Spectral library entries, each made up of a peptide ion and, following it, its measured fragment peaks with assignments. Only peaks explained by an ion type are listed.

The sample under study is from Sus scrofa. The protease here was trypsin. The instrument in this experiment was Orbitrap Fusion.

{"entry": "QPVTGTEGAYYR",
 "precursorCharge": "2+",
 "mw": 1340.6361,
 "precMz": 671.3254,
 "ions": [[175.1185,0.06,"y1"],[208.1086,0.13,"b2-H2O"],[325.1870,0.04,"b3"],[409.2086,0.05,"b4-NH3"],[500.2347,0.09,"y9-H2O(2+)"],[629.3056,0.14,"y5"],[662.3216,0.71,"p-H2O(2+)"],[662.8238,1.00,"p-H2O(2+) iso1"],[758.3494,0.11,"y6"],[859.3998,0.08,"y7"],[898.4150,0.05,"y8-H2O"],[916.4188,0.16,"y8"],[1017.4675,0.16,"y9"],[1116.5386,0.11,"y10"]]}
Confidence in the match: very strong